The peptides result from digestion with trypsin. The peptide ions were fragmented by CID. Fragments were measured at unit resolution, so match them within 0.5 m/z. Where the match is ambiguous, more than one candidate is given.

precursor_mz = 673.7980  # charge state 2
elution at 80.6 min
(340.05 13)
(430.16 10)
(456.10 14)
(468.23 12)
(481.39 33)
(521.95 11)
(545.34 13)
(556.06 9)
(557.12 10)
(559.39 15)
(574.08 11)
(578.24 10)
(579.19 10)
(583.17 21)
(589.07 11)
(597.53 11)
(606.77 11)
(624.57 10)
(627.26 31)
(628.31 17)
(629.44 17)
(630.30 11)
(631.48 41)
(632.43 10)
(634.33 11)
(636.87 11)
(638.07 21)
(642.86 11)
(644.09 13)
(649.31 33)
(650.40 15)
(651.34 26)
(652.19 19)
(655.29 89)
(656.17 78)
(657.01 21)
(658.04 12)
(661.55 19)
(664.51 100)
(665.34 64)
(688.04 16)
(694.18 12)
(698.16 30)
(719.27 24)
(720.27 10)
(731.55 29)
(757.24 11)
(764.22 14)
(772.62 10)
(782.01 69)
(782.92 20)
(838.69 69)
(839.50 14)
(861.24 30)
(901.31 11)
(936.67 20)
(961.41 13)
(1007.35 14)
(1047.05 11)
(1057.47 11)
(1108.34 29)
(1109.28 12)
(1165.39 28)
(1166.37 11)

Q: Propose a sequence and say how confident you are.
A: LVSWYDNETGY (99%)

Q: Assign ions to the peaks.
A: {"340.05": "y3", "468.23": "b4-H2O", "583.17": "y5", "649.31": "b5", "650.40": "b5 M+1", "664.51": "precursor-H2O^2", "698.16": "y6", "764.22": "b6", "861.24": "y7", "1007.35": "b8", "1108.34": "b9", "1109.28": "b9 M+1", "1165.39": "b10", "1166.37": "b10 M+1"}